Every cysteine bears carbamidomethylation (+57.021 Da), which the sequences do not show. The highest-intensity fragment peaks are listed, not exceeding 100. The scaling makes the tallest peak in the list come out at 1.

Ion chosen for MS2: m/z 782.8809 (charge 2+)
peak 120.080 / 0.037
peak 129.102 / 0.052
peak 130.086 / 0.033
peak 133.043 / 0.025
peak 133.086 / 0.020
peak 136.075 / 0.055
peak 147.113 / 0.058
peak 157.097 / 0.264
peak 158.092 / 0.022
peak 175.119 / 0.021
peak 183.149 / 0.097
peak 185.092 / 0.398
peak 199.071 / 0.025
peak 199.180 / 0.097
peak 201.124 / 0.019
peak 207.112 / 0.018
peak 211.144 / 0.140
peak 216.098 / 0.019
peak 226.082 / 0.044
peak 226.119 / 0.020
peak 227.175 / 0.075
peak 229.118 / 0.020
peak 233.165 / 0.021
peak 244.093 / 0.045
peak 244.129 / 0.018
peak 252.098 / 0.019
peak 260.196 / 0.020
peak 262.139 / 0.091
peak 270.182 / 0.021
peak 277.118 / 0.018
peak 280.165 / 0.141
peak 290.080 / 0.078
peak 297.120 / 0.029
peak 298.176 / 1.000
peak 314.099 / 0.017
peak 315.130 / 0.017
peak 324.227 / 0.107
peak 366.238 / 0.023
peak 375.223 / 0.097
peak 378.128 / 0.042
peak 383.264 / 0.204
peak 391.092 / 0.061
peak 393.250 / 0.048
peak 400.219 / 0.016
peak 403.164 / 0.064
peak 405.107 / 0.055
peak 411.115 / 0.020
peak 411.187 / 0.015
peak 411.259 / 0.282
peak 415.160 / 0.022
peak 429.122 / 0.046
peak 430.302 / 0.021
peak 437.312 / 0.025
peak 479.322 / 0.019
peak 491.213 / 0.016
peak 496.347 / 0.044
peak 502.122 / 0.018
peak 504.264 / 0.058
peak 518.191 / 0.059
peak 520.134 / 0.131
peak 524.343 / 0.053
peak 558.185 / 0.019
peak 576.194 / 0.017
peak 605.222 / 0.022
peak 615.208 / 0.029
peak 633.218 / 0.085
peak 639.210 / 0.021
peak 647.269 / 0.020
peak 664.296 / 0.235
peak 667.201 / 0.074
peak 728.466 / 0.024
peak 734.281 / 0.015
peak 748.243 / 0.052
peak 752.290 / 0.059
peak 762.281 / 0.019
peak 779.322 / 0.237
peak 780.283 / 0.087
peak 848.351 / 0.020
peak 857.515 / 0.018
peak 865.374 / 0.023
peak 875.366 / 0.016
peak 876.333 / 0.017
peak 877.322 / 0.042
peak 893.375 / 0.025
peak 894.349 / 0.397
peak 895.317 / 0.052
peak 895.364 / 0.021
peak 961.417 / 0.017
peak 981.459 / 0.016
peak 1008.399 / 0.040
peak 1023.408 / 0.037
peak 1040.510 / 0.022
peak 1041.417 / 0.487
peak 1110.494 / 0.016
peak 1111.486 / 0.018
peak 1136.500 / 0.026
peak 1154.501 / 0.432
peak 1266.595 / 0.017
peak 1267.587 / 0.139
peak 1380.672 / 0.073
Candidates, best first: {"SPLIIFN(+0.98)DCELDK": 0.99}
Mods: deamidation on N7
Chemical formula: C69H109N15O24S
Mass error: -1.2 ppm
Share of listed intensity explained: 81%
Source protein: Mitochondrial 10-formyltetrahydrofolate dehydrogenase (ALDH1L2, Q3SY69)
Taxon: Homo sapiens
Order not fixed by the main ion series: S1-P2
Annotation:
- imm(F), 120.080
- y1-H2O, 129.102
- y1-NH3, 130.086
- imm(C(cam)), 133.043
- y1, 147.113
- a2, 157.097
- int PL-CO, 183.149
- b2, 185.092
- int LI-CO, 199.180
- int LD-CO, 201.124
- int PL, 211.144
- int LI, 227.175
- int LD, 229.118
- y2-H2O, 244.129
- y2, 262.139
- a3, 270.182
- b3-H2O, 280.165
- int CE, 290.080
- b3, 298.176
- int PLI, 324.227
- y3, 375.223
- int FN(+0.98)D, 378.128
- a4, 383.264
- int N(+0.98)DC, 391.092
- b4-H2O, 393.250
- int CEL, 403.164
- int DCE, 405.107
- b4, 411.259
- int PLII, 437.312
- int IFN(+0.98)D, 491.213
- a5, 496.347
- y4, 504.264
- int DCEL, 518.191
- int N(+0.98)DCE, 520.134
- b5, 524.343
- y5-NH3, 647.269
- y5, 664.296
- y6, 779.322
- y7-H2O, 876.333
- y7-NH3, 877.322
- y7, 894.349
- y8-H2O, 1023.408
- y8, 1041.417
- y9-H2O, 1136.500
- y9, 1154.501
- y10, 1267.587
- y11, 1380.672

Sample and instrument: The sample was obtained from Homo sapiens. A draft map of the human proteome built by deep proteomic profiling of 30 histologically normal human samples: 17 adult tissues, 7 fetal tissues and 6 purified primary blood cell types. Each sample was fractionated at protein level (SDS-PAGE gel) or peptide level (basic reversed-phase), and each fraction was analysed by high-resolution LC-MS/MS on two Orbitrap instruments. Recorded for this sample: clinical group: histologically normal; time: adult; material: pancreas; extract: basic reversed-phase peptide fractionation; method: basic reversed-phase fractionation, LTQ Orbitrap Elite; fraction: 10. enzyme=trypsin. Which fragmentation method? HCD.